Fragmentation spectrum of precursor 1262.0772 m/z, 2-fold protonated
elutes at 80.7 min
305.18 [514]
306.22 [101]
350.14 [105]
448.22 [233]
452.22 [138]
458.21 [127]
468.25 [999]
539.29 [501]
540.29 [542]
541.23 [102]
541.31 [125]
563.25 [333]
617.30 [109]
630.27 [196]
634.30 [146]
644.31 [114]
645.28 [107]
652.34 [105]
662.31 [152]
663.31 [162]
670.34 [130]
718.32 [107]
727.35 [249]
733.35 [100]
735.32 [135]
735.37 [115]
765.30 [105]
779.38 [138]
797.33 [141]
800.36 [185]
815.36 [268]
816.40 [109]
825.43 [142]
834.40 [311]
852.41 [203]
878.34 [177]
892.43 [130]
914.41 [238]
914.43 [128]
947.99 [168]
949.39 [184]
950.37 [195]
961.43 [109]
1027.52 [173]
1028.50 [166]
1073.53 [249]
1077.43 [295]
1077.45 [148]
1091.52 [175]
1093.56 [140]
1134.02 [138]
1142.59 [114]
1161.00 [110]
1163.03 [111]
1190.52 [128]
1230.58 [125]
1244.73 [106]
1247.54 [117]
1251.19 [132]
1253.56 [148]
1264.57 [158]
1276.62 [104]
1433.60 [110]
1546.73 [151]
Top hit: QAFTDVATGSLGQGLGAAC(+47.98)GMAYTGK
Confidence in the match: 90%
Next best: none
Mods: trioxidation on C19
Calculated monoisotopic mass: 2522.1417 Da
Precursor error: -0.7 ppm
Bonds covered: 15 of 25
Species: Homo sapiens
Precursor neutral mass: 2522.140 Da
Residues whose order the peaks leave open: Q1-T4, G9-L11, G12-Q13, G16-A17, G20-M21, T24-K26
Ions assigned:
305.18 y3
448.22 b4
468.25 y4
539.29 y5
563.25 b5
644.31 b6-H2O
645.28 b6-NH3
662.31 b6
727.35 y7
733.35 b7
816.40 b8-H2O
834.40 b8
878.34 y8
949.39 y9
961.43 b10-NH3
1073.53 b11-H2O
1077.43 y11
1091.52 b11
1190.52 y12
1247.54 y13
1253.56 parent-NH3++
1276.62 b13

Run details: The specimen is from Homo sapiens. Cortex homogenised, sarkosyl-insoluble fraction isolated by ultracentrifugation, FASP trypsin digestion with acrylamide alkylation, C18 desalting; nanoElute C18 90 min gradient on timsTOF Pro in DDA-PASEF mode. Enzymatic digestion was performed using trypsin. The experiment used timsTOF Pro as its mass spectrometer.